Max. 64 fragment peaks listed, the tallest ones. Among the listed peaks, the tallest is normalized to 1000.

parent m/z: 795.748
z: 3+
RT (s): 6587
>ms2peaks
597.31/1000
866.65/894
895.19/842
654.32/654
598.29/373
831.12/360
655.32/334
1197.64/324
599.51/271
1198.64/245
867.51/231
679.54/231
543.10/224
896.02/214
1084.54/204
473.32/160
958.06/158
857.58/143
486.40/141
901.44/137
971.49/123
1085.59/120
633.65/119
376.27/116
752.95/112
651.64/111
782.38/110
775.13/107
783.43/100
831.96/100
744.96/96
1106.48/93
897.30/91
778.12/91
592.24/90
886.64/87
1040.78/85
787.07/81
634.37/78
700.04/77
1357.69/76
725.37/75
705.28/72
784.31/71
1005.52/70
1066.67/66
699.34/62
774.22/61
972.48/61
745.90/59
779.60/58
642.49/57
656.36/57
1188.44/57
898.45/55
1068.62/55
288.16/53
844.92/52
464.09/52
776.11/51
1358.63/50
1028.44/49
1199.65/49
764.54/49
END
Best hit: [TMT6plex]-ALEVEEALLC[Carbamidomethyl]MDGAGPPDLR
Confidence: 99%
Modified residues: a TMT 6/10/11-plex tag on the N-terminus and carbamidomethylation on C10
Elemental formula: C99[13C]4H170N25[15N]O34S2
Calculated monoisotopic mass: 2384.1919 Da
Explained intensity: 66%
Backbone bonds with an ion: 11 of 19
Taxon: Homo sapiens
Neutral mass: 2384.222 Da
Fragment ions:
288.16 y2
597.31 y5
654.32 y6
725.37 y7
782.38 y8
897.30 y9
1028.44 y10
1188.44 y11
651.64 y12 2+
971.49 b7
486.40 b7 2+
1084.54 b8
1197.64 b9
1357.69 b10
679.54 b10 2+
744.96 b11 2+
831.12 b13 2+
866.65 b14 2+
895.19 b15 2+
1106.48 b19 2+
857.58 b14-H2O 2+
598.29 y5 13C
655.32 y6 13C
898.45 y9 13C
972.48 b7 13C
1085.59 b8 13C
1198.64 b9 13C
1358.63 b10 13C

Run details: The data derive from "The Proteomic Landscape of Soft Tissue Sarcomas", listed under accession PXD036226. Sample from Homo sapiens. FFPE deparaffinisation, heat lysis, FASP trypsin digestion, TMT 11-plex labelling with pooled reference (131C), high-pH reversed-phase fractionation into 10 fractions, nanoLC on C18 50 cm, Orbitrap Fusion Lumos SPS-MS3. Conditions of this sample: material: formalin-fixed paraffin-embedded tumour tissue; clinical group: soft tissue sarcoma; mixed: 10 sarcoma patient samples plus pooled reference; fraction: high-pH fraction 05. Digestion enzyme: trypsin. Peptides were fragmented with CID and the spectra were recorded on Orbitrap Fusion Lumos. The fragment scans are low resolution (about ±0.5 m/z).